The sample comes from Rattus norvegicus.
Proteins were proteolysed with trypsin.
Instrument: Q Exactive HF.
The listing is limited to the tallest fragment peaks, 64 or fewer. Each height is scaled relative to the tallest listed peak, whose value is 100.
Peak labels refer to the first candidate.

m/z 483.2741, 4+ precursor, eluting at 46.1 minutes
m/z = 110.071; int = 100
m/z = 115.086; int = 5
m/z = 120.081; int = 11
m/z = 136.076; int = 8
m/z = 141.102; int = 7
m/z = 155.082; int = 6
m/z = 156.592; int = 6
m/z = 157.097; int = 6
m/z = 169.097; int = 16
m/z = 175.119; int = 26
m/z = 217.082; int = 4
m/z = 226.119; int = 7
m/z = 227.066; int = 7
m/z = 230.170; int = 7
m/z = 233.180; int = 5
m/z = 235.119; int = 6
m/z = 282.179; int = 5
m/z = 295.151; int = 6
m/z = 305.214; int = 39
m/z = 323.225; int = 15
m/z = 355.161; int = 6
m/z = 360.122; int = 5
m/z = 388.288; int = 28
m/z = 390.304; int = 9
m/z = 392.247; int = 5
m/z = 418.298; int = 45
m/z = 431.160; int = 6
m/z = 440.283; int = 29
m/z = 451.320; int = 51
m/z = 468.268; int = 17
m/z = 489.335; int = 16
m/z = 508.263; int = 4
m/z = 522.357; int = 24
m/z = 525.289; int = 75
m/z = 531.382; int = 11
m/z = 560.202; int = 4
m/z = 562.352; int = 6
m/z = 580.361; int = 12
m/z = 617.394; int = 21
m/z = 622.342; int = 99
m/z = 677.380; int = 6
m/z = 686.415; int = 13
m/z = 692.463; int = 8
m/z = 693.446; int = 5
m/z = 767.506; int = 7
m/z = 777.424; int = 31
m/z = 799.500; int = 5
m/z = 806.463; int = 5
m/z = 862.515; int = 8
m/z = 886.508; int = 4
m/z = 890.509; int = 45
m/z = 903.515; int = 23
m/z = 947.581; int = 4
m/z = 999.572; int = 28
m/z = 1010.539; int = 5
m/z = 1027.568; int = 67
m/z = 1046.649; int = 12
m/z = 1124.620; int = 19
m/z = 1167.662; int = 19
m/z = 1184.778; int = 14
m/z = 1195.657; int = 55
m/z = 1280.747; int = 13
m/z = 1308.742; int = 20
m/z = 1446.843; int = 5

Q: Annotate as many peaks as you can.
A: Imm-H at 110.071 | internal PA-CO at 141.102 | internal PG at 155.082 | y2++ at 156.592 | internal GV at 157.097 | internal PA at 169.097 | y1 at 175.119 | internal HP at 235.119 | internal PAL at 282.179 | y2-NH3 at 295.151 | cleaved tag at 305.214 | a1 at 390.304 | b1 at 418.298 | y4 at 468.268 | b2 at 489.335 | y5-NH3 at 508.263 | y5 at 525.289 | b3 at 617.394 | y6 at 622.342 | b4 at 777.424 | y8 at 806.463 | a5 at 862.515 | b5 at 890.509 | y9 at 903.515 | a6 at 999.572 | b6-NH3 at 1010.539 | b6 at 1027.568 | b7 at 1124.620 | a8 at 1167.662 | b8 at 1195.657 | a9 at 1280.747 | b9 at 1308.742

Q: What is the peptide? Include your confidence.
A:
1. [TMTpro]-LAQC[Carbamidomethyl]LHPALPGGVHR [99%]

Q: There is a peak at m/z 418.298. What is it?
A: You are looking at b1 at m/z 418.298, which corresponds to the first residue (L), charge 1+.

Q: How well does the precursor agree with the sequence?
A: The calculated value is m/z 483.2746, and the resulting error is -1.0 ppm.

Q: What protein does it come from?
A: DOP1 leucine zipper like protein A (Dop1a, D4A0Y2), residues 67 to 81 (shared; other genes: 1).

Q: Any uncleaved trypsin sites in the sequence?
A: Missed cleavages: none.